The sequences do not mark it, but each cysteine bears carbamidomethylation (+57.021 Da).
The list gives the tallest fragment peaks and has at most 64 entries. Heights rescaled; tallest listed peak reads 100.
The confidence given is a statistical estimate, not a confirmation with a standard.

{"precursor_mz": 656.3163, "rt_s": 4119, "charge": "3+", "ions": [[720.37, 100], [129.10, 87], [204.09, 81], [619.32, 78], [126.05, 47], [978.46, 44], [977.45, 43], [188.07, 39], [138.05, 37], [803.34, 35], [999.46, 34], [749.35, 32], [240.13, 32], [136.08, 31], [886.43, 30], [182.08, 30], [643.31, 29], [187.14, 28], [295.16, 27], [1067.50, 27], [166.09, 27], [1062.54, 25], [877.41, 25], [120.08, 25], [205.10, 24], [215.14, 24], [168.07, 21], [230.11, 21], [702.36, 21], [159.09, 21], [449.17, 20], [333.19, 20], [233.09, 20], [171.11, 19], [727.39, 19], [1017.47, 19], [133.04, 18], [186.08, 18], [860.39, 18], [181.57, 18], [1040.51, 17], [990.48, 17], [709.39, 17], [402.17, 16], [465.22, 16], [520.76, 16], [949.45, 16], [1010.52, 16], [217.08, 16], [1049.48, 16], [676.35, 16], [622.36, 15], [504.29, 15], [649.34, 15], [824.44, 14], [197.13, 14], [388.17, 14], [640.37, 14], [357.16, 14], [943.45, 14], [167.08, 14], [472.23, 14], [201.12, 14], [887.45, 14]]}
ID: RAIYDTPCIQAESEKW
Certainty: very strong, 99%
Mods: only the fixed ones | Calculated mass: 1965.9255 Da | Precursor error: +0.8 ppm | Protein: 26S proteasome non-ATPase regulatory subunit 12 (PSMD12, O00232) | Order not shown by the fragments: R1-Y4, P7-C8, A11-E14
Peak identities:
ion	m/z
b6	720.37
b5	619.32
b8 13C	978.46
b8	977.45
y6	749.35
imm(Y)	136.08
y7	877.41
y1	205.10
b6-H2O	702.36
imm(W)	159.09
y2	333.19
imm(C(cam))	133.04
y7-NH3	860.39
y8	990.48
a8	949.45
b4	504.29

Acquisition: The sample material stems from Homo sapiens. Proteins were subjected to digestion with chymotrypsin. Instrument: Orbitrap Eclipse (fragmentation by HCD).